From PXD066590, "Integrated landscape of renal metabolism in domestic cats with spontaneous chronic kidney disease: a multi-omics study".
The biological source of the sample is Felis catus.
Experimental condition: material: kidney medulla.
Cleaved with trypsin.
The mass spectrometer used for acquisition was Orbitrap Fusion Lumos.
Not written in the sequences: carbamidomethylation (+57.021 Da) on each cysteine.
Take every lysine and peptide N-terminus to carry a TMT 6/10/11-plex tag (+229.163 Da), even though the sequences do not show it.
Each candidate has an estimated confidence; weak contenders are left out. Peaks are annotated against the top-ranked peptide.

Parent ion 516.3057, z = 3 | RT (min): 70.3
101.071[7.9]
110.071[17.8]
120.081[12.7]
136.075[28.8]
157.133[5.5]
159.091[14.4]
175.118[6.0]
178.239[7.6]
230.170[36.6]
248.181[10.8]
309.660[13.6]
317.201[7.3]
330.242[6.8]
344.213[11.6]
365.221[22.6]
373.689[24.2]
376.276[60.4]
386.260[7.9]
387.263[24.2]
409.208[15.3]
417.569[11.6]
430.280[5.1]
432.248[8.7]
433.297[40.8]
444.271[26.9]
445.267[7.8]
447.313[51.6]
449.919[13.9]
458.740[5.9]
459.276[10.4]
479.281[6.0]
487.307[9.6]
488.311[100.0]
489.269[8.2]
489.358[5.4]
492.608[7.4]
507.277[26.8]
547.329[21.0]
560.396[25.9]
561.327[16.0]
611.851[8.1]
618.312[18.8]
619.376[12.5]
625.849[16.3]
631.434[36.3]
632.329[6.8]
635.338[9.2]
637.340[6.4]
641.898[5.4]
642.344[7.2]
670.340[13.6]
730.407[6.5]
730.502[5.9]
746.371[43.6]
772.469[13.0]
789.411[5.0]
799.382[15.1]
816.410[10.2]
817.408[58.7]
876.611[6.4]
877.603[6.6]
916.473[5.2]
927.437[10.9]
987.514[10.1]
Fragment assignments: 101.071 = immonium Q | 230.170 = cleaved tag | 376.276 = y1 | 432.248 = b2 | 447.313 = y2 | 489.269 = b3 | 560.396 = y3 | 618.312 = b4 | 631.434 = y4 | 730.502 = y5 | 746.371 = b5 | 789.411 = a6 | 817.408 = b6 | 916.473 = b7 | 987.514 = b8
Peptide: AMGEQAVALAK, secure
Modifications: only the fixed ones | Calculated mass: 1545.8954 Da | Explained intensity: 35% | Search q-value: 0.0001 | From protein: Propionyl-CoA carboxylase alpha chain, mitochondrial (PCCA, A0ABI7WMW2) | Protein positions: 344-354 | Organism: Felis catus | Order taken from the database: A1-M2
Another precursor seems to contribute: NYYEQWGK (3+, m/z 515.94): 433.297 = y2 | 507.277 = b2 | 619.376 = y3 | 670.340 = b3 | 799.382 = b4 | 927.437 = b5